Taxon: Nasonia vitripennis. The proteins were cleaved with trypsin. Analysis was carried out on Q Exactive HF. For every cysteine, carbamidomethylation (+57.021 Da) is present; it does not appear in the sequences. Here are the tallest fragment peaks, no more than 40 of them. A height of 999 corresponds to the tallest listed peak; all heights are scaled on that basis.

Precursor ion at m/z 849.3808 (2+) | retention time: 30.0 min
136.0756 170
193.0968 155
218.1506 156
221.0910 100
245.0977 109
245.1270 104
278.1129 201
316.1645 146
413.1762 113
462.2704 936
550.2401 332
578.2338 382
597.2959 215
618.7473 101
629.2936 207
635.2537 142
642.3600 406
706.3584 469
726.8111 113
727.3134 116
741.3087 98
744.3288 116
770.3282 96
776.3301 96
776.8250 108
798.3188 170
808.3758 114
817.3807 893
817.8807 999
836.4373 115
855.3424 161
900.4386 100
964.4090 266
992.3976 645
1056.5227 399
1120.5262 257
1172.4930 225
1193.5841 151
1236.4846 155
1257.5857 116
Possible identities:
  GYGYHGYGHPM[Oxidation]PFAK (confidence 99%)
Backbone bonds with an ion: 11 of 14
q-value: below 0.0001
From protein: Uncharacterized protein (100118531, A0A7M6UVR8)
Protein positions: 187-201
Annotation: 136.0756 -> immonium Y, 193.0968 -> a2, 218.1506 -> y2, 221.0910 -> b2, 245.1270 -> int. PF, 278.1129 -> b3, 316.1645 -> int. PFA, 462.2704 -> y4, 550.2401 -> a5, 578.2338 -> b5, 597.2959 -> y11-CH4SO 2+, 618.7473 -> b11 2+, 629.2936 -> y11 2+, 635.2537 -> b6, 642.3600 -> y6-CH4SO, 706.3584 -> y6, 770.3282 -> a7, 776.3301 -> b14 2+, 776.8250 -> b14 2+ isotope, 798.3188 -> b7, 817.3807 -> parent-CH4SO 2+, 817.8807 -> parent-CH4SO 2+ isotope, 836.4373 -> y8-CH4SO, 855.3424 -> b8, 900.4386 -> y8, 964.4090 -> a9, 992.3976 -> b9, 1056.5227 -> y10-CH4SO, 1120.5262 -> y10, 1172.4930 -> b11-CH4SO, 1193.5841 -> y11-CH4SO, 1236.4846 -> b11, 1257.5857 -> y11